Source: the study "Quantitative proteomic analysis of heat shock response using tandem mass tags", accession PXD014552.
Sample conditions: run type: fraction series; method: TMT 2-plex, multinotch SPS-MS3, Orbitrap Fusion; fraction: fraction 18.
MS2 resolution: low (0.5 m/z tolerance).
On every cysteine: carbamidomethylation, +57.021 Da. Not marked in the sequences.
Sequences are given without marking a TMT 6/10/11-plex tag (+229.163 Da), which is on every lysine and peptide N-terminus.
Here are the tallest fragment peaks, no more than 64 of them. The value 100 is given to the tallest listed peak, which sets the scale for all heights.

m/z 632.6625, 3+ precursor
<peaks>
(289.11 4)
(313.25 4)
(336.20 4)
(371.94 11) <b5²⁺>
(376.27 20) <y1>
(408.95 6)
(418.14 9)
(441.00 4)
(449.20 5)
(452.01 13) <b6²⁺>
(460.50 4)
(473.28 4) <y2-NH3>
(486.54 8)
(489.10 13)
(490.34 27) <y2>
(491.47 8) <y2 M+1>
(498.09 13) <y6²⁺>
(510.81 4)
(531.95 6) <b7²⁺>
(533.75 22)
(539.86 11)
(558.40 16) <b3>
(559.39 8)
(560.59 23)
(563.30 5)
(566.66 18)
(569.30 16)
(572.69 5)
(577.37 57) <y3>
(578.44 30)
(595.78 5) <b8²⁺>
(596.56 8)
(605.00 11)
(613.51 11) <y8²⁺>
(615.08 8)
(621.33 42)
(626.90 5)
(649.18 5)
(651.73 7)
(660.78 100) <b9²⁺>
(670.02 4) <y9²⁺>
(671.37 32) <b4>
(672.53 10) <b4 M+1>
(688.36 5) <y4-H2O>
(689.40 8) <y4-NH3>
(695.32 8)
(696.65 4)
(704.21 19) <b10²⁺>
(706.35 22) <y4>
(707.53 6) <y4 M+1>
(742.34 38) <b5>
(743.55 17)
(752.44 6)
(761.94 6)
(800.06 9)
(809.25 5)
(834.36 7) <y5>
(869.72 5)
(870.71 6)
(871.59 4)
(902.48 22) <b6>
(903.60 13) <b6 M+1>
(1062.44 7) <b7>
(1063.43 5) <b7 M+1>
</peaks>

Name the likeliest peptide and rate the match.
QSILACCQESNK
Match confidence: 99%

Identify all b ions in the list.
b3, b4, b5, b6, b7, b8, b9 and b10.

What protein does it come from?
Serine palmitoyltransferase 1 (LCB1, P25045), residues 547 to 558.

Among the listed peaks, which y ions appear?
y1, y2, y3, y4, y5, y6, y8 and y9.